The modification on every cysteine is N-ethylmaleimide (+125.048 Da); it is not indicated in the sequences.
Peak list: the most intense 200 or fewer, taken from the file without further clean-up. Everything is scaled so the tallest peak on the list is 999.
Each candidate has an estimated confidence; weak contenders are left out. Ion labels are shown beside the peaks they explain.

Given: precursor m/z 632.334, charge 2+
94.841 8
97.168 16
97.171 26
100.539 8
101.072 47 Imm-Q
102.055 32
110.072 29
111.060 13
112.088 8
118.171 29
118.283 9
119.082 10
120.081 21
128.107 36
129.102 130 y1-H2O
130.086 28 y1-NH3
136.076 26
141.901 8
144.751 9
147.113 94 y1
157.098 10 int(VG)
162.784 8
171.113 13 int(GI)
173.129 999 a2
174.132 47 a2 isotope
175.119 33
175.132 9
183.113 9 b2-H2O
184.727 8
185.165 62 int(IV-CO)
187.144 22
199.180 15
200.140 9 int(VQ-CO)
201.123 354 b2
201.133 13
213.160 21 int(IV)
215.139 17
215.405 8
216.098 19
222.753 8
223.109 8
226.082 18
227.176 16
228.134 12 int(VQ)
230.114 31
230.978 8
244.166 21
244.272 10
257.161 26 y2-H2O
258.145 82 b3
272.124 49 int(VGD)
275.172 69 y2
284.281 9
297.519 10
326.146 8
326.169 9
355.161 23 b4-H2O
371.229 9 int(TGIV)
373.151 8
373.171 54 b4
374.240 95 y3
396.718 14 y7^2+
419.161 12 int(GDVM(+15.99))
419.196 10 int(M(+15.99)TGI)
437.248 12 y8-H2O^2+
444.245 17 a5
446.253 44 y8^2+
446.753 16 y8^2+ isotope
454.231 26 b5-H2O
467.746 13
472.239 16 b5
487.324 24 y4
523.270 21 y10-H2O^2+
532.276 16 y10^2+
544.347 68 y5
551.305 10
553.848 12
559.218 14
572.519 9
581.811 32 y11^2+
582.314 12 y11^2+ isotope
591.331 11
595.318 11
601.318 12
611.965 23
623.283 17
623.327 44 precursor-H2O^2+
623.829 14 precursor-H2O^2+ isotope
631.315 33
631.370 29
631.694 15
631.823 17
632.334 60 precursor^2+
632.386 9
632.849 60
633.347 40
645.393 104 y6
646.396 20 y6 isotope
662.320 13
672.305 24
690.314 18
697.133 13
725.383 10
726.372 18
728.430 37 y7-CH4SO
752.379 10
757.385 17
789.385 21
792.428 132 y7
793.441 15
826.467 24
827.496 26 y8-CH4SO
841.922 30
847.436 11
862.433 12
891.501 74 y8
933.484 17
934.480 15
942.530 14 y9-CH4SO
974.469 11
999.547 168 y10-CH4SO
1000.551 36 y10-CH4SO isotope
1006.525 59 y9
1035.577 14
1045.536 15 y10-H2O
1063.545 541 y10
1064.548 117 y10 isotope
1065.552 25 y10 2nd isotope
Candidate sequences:
* TVGDVM(+15.99)TGIVQK - 99%
Calculated monoisotopic mass: 1262.6540 Da
Intensity explained: 77%
Cleavages seen: 11 of 11
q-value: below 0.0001
Precursor neutral mass: 1262.653 Da

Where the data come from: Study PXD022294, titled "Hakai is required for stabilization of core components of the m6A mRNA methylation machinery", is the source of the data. Biological source: Drosophila melanogaster. Sample conditions: strain: S2R+; material: cells; genotype: control knockdown (lacZ dsRNA). Digestion of the proteins employed trypsin. The measurements used Q Exactive Plus as the mass spectrometer and HCD for fragmentation.